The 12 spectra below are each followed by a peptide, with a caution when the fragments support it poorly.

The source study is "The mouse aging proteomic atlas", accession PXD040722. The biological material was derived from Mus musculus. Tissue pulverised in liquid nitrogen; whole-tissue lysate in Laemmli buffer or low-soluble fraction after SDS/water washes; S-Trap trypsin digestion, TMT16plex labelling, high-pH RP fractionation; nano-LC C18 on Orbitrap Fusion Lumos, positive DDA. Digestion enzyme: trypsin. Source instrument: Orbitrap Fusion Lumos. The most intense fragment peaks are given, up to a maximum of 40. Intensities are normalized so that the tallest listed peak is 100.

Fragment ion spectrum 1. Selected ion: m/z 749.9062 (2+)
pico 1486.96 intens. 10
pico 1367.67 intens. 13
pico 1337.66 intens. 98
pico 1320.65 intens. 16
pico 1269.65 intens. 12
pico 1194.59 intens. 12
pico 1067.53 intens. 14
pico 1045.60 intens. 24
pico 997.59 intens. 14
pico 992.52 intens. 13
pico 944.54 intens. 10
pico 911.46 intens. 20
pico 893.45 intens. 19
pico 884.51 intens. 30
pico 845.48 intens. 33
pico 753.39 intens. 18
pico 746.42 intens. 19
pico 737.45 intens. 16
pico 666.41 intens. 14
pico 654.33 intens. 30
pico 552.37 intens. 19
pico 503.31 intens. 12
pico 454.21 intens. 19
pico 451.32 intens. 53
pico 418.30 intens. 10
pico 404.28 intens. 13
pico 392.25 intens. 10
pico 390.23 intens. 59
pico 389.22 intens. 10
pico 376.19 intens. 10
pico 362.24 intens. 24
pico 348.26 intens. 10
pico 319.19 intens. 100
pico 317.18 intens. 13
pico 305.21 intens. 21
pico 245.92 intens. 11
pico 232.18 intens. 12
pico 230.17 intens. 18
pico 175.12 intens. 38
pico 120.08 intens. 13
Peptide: [+304.2071]-C[+45.9877]TVVASVLGSGR (0.90)
Protein: NLR family member X1 (Nlrx1, Q3TL44)
Residues: 713-724
What each peak is:
175.12,y1
845.48,y9
654.33,b3
1045.60,y11
305.21,intact tag
911.46,b6
746.42,y8
893.45,b6-H2O
454.21,b1
753.39,b4
992.52,b7-H2O
944.54,y10
376.19,y4

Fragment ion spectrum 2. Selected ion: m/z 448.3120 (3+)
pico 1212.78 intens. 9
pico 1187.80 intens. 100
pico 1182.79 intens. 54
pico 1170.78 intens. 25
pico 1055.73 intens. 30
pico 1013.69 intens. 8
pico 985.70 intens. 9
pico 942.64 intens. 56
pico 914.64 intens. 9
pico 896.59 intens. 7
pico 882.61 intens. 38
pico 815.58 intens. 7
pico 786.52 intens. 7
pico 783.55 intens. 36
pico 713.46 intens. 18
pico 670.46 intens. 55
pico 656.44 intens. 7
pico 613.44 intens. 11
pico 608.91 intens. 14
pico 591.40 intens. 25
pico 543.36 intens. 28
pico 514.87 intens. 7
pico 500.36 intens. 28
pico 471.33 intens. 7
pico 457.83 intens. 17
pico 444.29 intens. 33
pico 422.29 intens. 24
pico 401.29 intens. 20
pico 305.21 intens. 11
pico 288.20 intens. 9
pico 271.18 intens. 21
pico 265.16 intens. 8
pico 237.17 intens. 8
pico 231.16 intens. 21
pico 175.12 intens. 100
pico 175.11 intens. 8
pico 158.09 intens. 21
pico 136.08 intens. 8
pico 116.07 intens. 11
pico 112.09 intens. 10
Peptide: [TMTpro]-RVLGLVLLR (0.99)
Modified residues: a TMTpro tag on the N-terminus
What each peak is:
175.12,y1
942.64,b6
670.46,y6
882.61,y8
783.55,y7
1055.73,b7
543.36,b2-NH3
500.36,y4
422.29,b5^2
158.09,y1-NH3
271.18,y2-NH3
231.16,b1^2
401.29,y3
713.46,b4-NH3
613.44,y5
305.21,intact tag
112.09,imm R-NH3
288.20,y2
914.64,a6
656.44,b3-NH3

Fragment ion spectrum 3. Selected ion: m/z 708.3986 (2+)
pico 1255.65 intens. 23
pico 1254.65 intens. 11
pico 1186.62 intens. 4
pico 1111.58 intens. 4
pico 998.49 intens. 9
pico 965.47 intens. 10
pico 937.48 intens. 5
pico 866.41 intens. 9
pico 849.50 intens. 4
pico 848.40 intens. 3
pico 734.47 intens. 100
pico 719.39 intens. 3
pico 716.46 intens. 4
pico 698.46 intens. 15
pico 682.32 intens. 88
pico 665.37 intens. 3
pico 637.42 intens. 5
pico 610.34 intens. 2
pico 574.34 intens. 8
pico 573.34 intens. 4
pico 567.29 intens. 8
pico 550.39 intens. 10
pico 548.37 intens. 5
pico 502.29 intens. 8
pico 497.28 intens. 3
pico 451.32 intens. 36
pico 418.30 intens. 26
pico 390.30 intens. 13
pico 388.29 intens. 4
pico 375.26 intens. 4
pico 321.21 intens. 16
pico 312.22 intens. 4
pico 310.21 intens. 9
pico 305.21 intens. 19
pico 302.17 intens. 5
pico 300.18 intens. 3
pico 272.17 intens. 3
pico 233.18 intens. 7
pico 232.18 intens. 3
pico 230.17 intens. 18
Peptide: [+304.2071]-LC[+45.9877]DPSVK[+304.2071] (0.60); or [+304.2071]-IC[+45.9877]DPSVK[+304.2071] (0.30)
What each peak is for the first candidate:
734.47,y4
682.32,b3
451.32,y1
418.30,b1
305.21,intact tag
390.30,a1
550.39,y2
965.47,b6
998.49,y6
866.41,b5
567.29,b2
937.48,a6
637.42,y3
849.50,y5
716.46,y4-H2O
848.40,b5-H2O

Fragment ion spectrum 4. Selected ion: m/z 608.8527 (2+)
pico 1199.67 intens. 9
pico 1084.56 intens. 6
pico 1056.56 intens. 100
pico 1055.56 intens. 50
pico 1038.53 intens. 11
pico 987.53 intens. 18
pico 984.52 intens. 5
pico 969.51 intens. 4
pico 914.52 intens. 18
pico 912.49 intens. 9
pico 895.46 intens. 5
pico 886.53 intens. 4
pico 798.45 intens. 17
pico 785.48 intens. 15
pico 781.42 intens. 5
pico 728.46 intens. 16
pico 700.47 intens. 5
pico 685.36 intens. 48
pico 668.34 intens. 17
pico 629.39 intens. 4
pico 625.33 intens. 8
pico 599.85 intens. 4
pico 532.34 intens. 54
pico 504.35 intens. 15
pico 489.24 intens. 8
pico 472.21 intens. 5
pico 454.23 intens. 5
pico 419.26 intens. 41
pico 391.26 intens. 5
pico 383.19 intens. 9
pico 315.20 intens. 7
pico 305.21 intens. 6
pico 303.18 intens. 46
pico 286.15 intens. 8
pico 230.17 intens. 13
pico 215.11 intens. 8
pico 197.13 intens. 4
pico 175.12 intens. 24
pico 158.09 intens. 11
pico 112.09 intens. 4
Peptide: [TMTpro]-NLPVGEAGR (0.99)
Modified residues: a TMTpro tag on the N-terminus
Protein: Catalase (Cat, P24270)
Residues: 244-252
What each peak is:
532.34,b2
685.36,y7
303.18,y3
419.26,b1
175.12,y1
914.52,b6
798.45,y8
668.34,y7-NH3
728.46,b4
785.48,b5
504.35,a2
158.09,y1-NH3
383.19,PVGE internal
489.24,y5
286.15,y3-NH3
215.11,y2-NH3
305.21,intact tag
700.47,a4
391.26,a1
781.42,y8-NH3
472.21,y5-NH3
454.23,PVGEA internal
112.09,imm R-NH3
886.53,a6
629.39,b3
197.13,PV internal
599.85,precursor-H2O^2

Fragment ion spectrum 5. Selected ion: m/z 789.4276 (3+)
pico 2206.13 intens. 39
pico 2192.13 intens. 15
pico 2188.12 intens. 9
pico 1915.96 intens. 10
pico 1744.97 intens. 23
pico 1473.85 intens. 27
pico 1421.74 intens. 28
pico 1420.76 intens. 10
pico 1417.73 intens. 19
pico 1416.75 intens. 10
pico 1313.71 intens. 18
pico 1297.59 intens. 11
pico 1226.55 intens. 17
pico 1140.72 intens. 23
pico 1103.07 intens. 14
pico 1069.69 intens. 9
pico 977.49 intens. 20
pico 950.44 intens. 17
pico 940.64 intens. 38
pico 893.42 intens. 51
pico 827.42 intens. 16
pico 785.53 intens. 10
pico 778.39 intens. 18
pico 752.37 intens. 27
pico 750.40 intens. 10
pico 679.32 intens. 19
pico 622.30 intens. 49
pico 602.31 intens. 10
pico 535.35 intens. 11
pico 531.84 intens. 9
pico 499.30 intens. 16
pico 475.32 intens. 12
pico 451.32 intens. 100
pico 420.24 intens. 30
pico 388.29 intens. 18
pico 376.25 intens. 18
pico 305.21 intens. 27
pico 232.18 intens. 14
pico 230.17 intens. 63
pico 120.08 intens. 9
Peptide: [TMTpro]-DSDGVDGFEAEGK[TMTpro]K[TMTpro] (0.99)
Modified residues: a TMTpro tag on the N-terminus, a TMTpro tag on K13 and a TMTpro tag on K14
Protein: Zinc finger RNA-binding protein (Zfr, O88532)
Residues: 1053-1066
What each peak is:
451.32,y1
893.42,b6
622.30,b3
940.64,y3
420.24,b1
1473.85,y8
305.21,intact tag
1140.72,y5
1744.97,y11
679.32,b4
778.39,b5
950.44,b7
1226.55,b9
1297.59,b10
535.35,y4^2
750.40,a5
1915.96,b13
120.08,imm F
1069.69,y4

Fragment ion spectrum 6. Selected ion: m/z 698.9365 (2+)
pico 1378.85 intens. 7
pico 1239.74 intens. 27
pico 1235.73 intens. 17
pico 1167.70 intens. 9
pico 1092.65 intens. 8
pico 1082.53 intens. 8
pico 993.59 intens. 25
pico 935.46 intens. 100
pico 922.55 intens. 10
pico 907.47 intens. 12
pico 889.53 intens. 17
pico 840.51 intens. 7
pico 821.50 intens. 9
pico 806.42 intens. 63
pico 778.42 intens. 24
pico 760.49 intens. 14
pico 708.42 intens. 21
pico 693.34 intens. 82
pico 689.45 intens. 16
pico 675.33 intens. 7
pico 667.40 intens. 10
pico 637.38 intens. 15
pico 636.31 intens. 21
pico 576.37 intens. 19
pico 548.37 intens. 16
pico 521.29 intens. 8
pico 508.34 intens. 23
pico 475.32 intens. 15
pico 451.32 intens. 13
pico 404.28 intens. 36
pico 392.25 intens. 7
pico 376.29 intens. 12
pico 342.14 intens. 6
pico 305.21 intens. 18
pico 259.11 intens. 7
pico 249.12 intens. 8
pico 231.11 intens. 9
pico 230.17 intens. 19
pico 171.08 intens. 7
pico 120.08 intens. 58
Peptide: [TMTpro]-VATLAEGK[TMTpro] (0.99)
Modified residues: a TMTpro tag on the N-terminus and a TMTpro tag on K8
Protein: ADP-ribosylation factor GTPase-activating protein 1 (Arfgap1, Q9EPJ9)
Residues: 115-122
What each peak is:
404.28,b1
993.59,y7
508.34,y2
708.42,y4
576.37,b3
305.21,intact tag
889.53,b6
548.37,a3
689.45,b4
475.32,b2
637.38,y3
760.49,b5
451.32,y1
376.29,a1
922.55,y6
821.50,y5

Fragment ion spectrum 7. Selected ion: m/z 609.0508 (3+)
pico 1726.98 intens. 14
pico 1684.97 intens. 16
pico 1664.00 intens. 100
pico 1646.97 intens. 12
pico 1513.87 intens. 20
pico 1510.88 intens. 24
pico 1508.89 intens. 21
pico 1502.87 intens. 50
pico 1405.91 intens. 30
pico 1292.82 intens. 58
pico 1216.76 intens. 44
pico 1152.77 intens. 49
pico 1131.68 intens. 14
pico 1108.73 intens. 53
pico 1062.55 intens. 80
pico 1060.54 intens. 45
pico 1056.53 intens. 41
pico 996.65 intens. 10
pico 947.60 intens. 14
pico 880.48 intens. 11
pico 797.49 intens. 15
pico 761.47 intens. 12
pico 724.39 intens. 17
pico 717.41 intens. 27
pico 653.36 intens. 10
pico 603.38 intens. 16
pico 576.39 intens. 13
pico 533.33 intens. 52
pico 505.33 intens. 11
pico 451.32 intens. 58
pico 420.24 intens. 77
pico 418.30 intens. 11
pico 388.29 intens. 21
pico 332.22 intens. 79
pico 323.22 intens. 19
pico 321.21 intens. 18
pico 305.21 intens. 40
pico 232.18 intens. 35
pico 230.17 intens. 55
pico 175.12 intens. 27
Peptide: [TMTpro]-DLPSPQK[TMTpro]K[TMTpro] (0.95)
Modified residues: a TMTpro tag on the N-terminus, a TMTpro tag on K7 and a TMTpro tag on K8
Protein: Immunoglobulin heavy constant mu (Ighm, P01872)
Residues: 310-317
What each peak is:
420.24,b1
1292.82,y6
451.32,y1
1108.73,y4
533.33,b2
305.21,intact tag
1405.91,y7
717.41,b4
603.38,precursor-NH3^3
505.33,a2

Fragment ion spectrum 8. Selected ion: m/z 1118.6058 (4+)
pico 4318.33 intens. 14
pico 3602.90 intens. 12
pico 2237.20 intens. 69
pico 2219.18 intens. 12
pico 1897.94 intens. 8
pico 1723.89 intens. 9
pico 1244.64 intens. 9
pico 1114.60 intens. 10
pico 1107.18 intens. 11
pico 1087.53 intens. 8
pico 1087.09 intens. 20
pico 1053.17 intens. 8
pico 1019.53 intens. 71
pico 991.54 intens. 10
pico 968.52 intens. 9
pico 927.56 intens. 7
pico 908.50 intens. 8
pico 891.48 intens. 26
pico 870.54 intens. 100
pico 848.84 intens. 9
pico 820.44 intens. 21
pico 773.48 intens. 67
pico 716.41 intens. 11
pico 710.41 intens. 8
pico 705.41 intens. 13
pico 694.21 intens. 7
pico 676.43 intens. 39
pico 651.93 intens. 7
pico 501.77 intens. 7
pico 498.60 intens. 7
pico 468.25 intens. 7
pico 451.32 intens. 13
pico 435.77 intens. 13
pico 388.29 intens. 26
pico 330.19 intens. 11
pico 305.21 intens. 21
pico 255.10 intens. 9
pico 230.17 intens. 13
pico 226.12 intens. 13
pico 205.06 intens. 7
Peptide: [Acetyl]-TEK[TMTpro]DAQPQLEEADDDLDSK[TMTpro]LNYK[TMTpro]PPPQK[TMTpro] (0.90)
Modified residues: acetylation on the N-terminus, a TMTpro tag on K3, a TMTpro tag on K19, a TMTpro tag on K23 and a TMTpro tag on K28
Protein: Rho GDP-dissociation inhibitor 2 (Arhgdib, Q61599)
Residues: 2-29
What each peak is:
870.54,y5
1019.53,b6
773.48,y4
676.43,y3
891.48,b5
305.21,intact tag
820.44,b4
226.12,QP internal
705.41,b3
435.77,y5^2
451.32,y1
991.54,a6
255.10,b2-H2O
1244.64,b8
468.25,PQLE internal
651.93,y6^2

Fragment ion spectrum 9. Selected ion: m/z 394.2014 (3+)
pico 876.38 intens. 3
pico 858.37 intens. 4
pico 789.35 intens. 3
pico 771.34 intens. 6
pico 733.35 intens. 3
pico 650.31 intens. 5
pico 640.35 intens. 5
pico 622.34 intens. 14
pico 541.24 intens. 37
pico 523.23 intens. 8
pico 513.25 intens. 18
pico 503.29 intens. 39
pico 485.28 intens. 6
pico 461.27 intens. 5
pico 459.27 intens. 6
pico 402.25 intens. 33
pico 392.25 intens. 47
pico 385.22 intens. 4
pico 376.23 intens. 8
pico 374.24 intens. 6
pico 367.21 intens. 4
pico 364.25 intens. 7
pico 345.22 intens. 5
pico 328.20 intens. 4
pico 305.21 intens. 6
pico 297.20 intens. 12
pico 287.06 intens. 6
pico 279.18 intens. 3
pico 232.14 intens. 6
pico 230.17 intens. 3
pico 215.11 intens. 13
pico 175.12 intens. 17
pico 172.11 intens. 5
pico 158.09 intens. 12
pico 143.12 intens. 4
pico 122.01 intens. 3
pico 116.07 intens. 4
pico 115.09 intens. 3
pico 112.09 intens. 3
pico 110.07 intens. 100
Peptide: [+304.2071]-SC[+45.9877]HTGIGR (0.45); or [+304.2071]-SC[+45.9877]HTGLGR (0.45)
What each peak is for the first candidate:
110.07,imm H
392.25,b1
503.29,y5
541.24,b2
402.25,y4
513.25,a2
175.12,y1
622.34,y6-H2O
215.11,y2-NH3
158.09,y1-NH3
523.23,b2-H2O
364.25,a1
232.14,y2
485.28,y5-H2O
287.06,C[+45.9877]H internal
305.21,intact tag
771.34,y7-H2O
345.22,y3
650.31,a3
640.35,y6
385.22,y4-NH3
328.20,y3-NH3
789.35,y7
112.09,imm R-NH3

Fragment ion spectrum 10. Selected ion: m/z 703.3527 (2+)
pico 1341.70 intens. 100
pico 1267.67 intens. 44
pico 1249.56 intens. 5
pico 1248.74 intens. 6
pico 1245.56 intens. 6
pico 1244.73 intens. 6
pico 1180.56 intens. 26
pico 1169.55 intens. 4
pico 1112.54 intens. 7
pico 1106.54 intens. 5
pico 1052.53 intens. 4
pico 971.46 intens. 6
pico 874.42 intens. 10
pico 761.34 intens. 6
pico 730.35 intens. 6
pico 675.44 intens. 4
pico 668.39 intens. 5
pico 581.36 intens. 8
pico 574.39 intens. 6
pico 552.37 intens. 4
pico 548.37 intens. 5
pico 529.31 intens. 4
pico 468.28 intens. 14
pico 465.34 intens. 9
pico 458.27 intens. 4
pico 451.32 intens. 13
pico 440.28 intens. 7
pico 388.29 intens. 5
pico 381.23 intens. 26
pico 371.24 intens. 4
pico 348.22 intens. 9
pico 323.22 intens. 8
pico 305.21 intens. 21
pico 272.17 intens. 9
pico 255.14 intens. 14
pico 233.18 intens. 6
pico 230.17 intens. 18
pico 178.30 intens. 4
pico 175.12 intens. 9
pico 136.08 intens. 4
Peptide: [+304.2071]-YLC[+45.9877]M[+15.9949]ASVPR (0.90)
Protein: Cell surface glycoprotein MUC18 (Mcam, Q8R2Y2)
Residues: 407-415
What each peak is:
305.21,intact tag
255.14,y2-NH3
468.28,b1
874.42,y8-CH4SO
272.17,y2
175.12,y1
581.36,b2
440.28,a1
971.46,b6-CH4SO
730.35,b3
761.34,y7-CH4SO
371.24,y3
529.31,y5
458.27,y4
136.08,imm Y

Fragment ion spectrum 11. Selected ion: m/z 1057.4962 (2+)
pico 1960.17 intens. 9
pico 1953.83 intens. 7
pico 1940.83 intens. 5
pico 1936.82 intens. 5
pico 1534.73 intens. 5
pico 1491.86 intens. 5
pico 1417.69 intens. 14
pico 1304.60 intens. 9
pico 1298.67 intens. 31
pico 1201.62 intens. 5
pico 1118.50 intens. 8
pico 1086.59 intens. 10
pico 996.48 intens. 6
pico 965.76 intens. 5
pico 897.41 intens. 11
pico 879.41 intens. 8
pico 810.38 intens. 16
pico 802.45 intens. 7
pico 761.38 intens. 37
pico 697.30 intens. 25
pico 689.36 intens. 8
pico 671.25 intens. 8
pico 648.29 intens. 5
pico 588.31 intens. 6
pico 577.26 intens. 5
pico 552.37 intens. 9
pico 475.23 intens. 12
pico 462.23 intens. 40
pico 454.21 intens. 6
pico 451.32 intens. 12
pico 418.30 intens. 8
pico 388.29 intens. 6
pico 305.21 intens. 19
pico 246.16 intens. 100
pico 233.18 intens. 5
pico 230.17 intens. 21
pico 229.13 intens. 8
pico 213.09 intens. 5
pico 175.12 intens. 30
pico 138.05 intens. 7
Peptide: [+304.2071]-C[+45.9877]QDLSVNQDLADTDAR (0.90)
Protein: Annexin A1 (Anxa1, P10107)
Residues: 189-204
What each peak is:
246.16,y2
462.23,y4
761.38,y7
175.12,y1
697.30,b3
305.21,intact tag
810.38,b4
1417.69,y13
897.41,b5
1304.60,y12
229.13,y2-NH3
879.41,b5-H2O
1118.50,y10
454.21,b1
996.48,b6
648.29,y6
577.26,y5

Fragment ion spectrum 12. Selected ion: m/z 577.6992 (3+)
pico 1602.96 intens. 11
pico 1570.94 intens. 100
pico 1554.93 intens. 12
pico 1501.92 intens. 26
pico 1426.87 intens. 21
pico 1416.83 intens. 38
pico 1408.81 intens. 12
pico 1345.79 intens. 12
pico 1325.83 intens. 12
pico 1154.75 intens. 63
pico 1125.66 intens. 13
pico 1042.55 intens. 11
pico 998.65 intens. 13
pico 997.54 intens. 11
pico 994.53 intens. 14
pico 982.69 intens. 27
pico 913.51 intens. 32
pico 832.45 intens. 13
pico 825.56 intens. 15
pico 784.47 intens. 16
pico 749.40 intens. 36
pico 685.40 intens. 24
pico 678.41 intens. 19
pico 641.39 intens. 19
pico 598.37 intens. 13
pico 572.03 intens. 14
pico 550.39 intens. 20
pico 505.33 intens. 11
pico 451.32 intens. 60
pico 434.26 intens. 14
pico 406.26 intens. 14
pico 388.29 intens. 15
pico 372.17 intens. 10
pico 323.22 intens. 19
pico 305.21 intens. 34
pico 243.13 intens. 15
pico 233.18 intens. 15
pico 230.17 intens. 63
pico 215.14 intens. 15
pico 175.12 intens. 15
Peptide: [TMTpro]-TVEDK[TMTpro]VK[TMTpro] (0.98)
Modified residues: a TMTpro tag on the N-terminus, a TMTpro tag on K5 and a TMTpro tag on K7
Protein: Calpastatin (Cast, P51125)
Residues: 531-537
What each peak is:
451.32,y1
749.40,b4
305.21,intact tag
982.69,y3
550.39,y2
406.26,b1
1325.83,y6
505.33,b2